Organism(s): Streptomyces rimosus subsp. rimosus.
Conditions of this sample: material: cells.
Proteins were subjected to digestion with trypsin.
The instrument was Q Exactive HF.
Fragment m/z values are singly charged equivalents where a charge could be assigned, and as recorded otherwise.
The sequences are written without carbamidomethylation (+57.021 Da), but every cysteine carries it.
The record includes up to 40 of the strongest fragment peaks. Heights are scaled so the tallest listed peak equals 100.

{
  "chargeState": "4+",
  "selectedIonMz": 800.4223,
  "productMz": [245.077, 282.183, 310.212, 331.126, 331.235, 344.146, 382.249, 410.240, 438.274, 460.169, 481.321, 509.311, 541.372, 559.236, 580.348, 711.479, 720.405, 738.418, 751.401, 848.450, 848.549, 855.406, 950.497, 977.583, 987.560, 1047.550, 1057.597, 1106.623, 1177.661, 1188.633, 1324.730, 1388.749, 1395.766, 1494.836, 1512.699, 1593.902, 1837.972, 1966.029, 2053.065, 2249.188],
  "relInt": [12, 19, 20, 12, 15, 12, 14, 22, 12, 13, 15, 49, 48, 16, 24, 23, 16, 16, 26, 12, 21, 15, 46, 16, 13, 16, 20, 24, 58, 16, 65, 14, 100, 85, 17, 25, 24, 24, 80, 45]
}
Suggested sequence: AGAPLVAGTPDPVSGADEVVAFAEEHGLPIAIK
Probability correct: 0.99
Modifications: none | Elemental formula: C144H228N36O46 | Calculated mass: 3197.6608 Da | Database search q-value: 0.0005 | Protein: biotin carboxylase (accC, A0ABY3YZE2) | Position in protein: 125-157 | Species: Streptomyces rimosus | Residues whose order the peaks leave open: A1-L5, G8-T9, P10-D11, G15-A16, D17-E18, E25-H26, G27-L28, P29-I30, A31-K33
Peak identities: 245.077 (internal-DE) | 282.183 (internal-APL) | 310.212 (internal-PLV) | 331.126 (internal-SGAD) | 331.235 (y3) | 344.146 (internal-DEV) | 382.249 (a5) | 410.240 (b5) | 438.274 (internal-PLVAG) | 509.311 (b6) | 541.372 (y5) | 580.348 (b7) | 711.479 (y7) | 720.405 (b9-H2O) | 738.418 (b9) | 950.497 (b11) | 977.583 (y9) | 1047.550 (b12) | 1106.623 (y10) | 1177.661 (y11) | 1324.730 (y12) | 1395.766 (y13) | 1494.836 (y14) | 1593.902 (y15) | 1837.972 (y17) | 1966.029 (y19) | 2053.065 (y20) | 2249.188 (y22)